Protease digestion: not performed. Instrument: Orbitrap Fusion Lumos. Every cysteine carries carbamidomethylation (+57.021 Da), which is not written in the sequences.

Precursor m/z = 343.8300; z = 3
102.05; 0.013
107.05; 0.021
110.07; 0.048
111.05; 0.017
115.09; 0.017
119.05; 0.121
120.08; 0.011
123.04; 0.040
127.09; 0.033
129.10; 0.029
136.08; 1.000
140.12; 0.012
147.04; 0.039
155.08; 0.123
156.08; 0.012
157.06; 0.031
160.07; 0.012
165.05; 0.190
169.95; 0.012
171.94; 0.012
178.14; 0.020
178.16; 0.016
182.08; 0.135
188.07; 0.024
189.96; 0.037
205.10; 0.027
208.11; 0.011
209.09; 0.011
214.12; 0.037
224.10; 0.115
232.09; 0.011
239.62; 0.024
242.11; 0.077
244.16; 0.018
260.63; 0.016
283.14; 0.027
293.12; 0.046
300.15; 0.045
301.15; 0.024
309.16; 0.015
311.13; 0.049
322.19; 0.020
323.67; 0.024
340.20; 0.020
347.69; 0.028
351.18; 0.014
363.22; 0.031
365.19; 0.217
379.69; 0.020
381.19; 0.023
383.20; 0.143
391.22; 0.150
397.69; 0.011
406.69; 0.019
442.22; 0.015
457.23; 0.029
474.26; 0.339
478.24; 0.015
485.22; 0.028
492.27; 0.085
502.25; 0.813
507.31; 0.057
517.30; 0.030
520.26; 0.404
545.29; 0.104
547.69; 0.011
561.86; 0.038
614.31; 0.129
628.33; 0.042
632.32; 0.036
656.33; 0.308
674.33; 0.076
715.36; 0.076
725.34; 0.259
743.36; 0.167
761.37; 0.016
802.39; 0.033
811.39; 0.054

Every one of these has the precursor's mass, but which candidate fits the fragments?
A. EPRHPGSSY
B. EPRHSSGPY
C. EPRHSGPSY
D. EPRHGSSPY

The peptide is EPRHPGSSY (A). Matched b and y ion counts: 8 for A, 4 for B, 6 for C and 4 for D.

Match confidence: 0.99
Peak identities: 182.08 y1, 383.20 b3, 520.26 b4, 260.63 b4++, 309.16 b5++, 674.33 b6, 761.37 b7, 381.19 b7++, 209.09 b2-H2O, 365.19 b3-H2O, 502.25 b4-H2O, 300.15 b5-H2O++, 656.33 b6-H2O, 743.36 b7-H2O, 102.05 a1, 492.27 a4, 127.09 internal-PG-CO, 155.08 internal-PG, 224.10 internal-PGS-H2O, 232.09 internal-GSS, 242.11 internal-PGS, 391.22 internal-PRH, 545.29 internal-PRHPG, 632.32 internal-PRHPGS, 110.07 imm H, 136.08 imm Y